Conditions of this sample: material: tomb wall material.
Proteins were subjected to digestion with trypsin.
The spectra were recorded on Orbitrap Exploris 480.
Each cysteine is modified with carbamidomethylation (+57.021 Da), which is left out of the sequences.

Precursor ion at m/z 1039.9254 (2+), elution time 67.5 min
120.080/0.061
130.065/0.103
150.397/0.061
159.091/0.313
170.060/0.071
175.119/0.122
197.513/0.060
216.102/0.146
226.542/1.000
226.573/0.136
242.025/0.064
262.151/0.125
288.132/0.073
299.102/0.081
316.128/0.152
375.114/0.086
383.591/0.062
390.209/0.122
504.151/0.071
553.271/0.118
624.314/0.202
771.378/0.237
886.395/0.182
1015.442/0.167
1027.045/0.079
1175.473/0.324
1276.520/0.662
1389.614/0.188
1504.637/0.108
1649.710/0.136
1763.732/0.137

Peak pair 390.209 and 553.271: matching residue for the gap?
Observed 163.062, residue mass 163.063, matched to tyrosine (Y).

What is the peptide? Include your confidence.
WEDGSDITCEDFAYGASR
Confidence in the match: confident, 99%

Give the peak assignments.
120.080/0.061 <Imm-F>
130.065/0.103 <none>
150.397/0.061 <none>
159.091/0.313 <Imm-W>
170.060/0.071 <none>
175.119/0.122 <y1>
197.513/0.060 <none>
216.102/0.146 <none>
226.542/1.000 <none>
226.573/0.136 <none>
242.025/0.064 <none>
262.151/0.125 <y2>
288.132/0.073 <a2>
299.102/0.081 <none>
316.128/0.152 <b2>
375.114/0.086 <int DGSD>
383.591/0.062 <none>
390.209/0.122 <y4>
504.151/0.071 <none>
553.271/0.118 <y5>
624.314/0.202 <y6>
771.378/0.237 <y7>
886.395/0.182 <y8>
1015.442/0.167 <y9>
1027.045/0.079 <none>
1175.473/0.324 <y10>
1276.520/0.662 <y11>
1389.614/0.188 <y12>
1504.637/0.108 <y13>
1649.710/0.136 <none>
1763.732/0.137 <y16>